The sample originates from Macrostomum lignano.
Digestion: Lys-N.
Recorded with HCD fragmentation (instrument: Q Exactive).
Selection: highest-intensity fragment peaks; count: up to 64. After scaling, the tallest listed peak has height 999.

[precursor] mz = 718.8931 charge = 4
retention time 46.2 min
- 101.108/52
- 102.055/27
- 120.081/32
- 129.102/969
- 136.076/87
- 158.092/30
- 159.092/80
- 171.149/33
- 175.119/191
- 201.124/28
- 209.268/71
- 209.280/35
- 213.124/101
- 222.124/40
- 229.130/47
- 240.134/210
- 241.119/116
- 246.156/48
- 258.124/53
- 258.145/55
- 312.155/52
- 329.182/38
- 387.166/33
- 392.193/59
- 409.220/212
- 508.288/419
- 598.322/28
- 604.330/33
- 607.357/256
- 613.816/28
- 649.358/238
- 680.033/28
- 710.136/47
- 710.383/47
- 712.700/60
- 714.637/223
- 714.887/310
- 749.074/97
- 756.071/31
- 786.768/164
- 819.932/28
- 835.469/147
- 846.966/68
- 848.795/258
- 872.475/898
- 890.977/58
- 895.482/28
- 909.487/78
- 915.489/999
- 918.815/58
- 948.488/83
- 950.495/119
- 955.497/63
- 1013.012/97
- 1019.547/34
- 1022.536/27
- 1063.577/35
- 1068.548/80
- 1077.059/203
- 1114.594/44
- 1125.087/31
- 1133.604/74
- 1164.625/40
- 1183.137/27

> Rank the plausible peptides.
KEAWLAIDRQGRGQVTIDDLVVYAR
Posterior probability: 0.99

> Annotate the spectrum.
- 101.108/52 a1
- 102.055/27 immonium E
- 120.081/32 ?
- 129.102/969 ?
- 136.076/87 immonium Y
- 158.092/30 y1-NH3
- 159.092/80 immonium W
- 171.149/33 ?
- 175.119/191 y1
- 201.124/28 int(VT)
- 209.268/71 ?
- 209.280/35 ?
- 213.124/101 ?
- 222.124/40 ?
- 229.130/47 y2-NH3
- 240.134/210 b2-H2O
- 241.119/116 b2-NH3
- 246.156/48 y2
- 258.124/53 int(AW)
- 258.145/55 b2
- 312.155/52 b3-NH3
- 329.182/38 b3
- 387.166/33 int(EAW)
- 392.193/59 y3-NH3
- 409.220/212 y3
- 508.288/419 y4
- 598.322/28 ?
- 604.330/33 ?
- 607.357/256 y5
- 613.816/28 ?
- 649.358/238 y17+++
- 680.033/28 b18+++
- 710.136/47 ?
- 710.383/47 ?
- 712.700/60 ?
- 714.637/223 precursor-NH3++++
- 714.887/310 precursor-NH3++++ isotope
- 749.074/97 y20+++
- 756.071/31 b20+++
- 786.768/164 y21+++
- 819.932/28 ?
- 835.469/147 y7
- 846.966/68 ?
- 848.795/258 y22+++
- 872.475/898 y23+++
- 890.977/58 ?
- 895.482/28 y16++
- 909.487/78 b8-H2O
- 915.489/999 y24+++
- 918.815/58 ?
- 948.488/83 ?
- 950.495/119 y8
- 955.497/63 ?
- 1013.012/97 ?
- 1019.547/34 b18++
- 1022.536/27 y18-NH3++
- 1063.577/35 y9
- 1068.548/80 b19-NH3++
- 1077.059/203 b19++
- 1114.594/44 y20-NH3++
- 1125.087/31 b20-NH3++
- 1133.604/74 b20++
- 1164.625/40 y10
- 1183.137/27 b21++

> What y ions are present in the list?
y1, y2, y3, y4, y5, y7, y8, y9, y10, y16, y17, y20, y21, y22, y23 and y24.

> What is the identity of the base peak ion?
The ion observed at m/z 915.489 is y24+++. It represents the last 24 residues (EAWLAIDRQGRGQVTIDDLVVYAR), charge 3+.

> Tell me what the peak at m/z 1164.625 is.
You are looking at y10 at m/z 1164.625, which corresponds to the last 10 residues (TIDDLVVYAR), charge 1+.